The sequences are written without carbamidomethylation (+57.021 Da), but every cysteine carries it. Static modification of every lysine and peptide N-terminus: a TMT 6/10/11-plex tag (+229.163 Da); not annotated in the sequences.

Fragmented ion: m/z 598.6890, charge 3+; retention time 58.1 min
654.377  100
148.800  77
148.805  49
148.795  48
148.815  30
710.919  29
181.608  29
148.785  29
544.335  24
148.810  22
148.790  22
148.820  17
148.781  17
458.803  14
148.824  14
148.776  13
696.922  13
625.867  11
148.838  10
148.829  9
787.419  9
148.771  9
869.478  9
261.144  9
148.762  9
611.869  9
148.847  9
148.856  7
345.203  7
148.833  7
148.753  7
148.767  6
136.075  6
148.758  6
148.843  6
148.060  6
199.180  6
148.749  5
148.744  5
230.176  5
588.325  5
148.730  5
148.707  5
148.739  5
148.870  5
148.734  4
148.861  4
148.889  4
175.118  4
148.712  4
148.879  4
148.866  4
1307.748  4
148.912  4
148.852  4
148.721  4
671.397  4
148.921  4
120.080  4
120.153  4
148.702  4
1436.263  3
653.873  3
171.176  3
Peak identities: 148.060 -> y1 +E, 261.144 -> y2 +L, 544.335 -> y5 +GII, 458.803 -> b4 2+, 625.867 -> b7 2+ +GNY, 1307.748 -> b8 +G, 654.377 -> b8 2+, 710.919 -> b9 2+ +I, 136.075 -> Imm-Y
Hits: {"TKIDGNYGIILE": "confident"}
Modified residues: only the fixed ones | Molecular formula: C76[13C]8H138N16[15N]2O24 | Monoisotopic mass: 1793.0340 Da | Matched intensity: 25% | Cleavages seen: 6 of 11 | Source protein: Elongation factor Ts (tsf, P0A6P3) | Residues: 64-75 | Peptide ends: one end was not made by the enzyme | Residues whose order the peaks leave open: T1-D4, G5-Y7

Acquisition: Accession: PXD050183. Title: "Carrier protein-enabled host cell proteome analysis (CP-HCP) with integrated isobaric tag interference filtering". This one is from Escherichia coli. Sample conditions: strain: DH5-alpha; material: cell lysate digest; medium: LB broth. Protein digestion was performed with trypsin. The mass spectrometer used was Orbitrap Fusion, with HCD as the fragmentation method.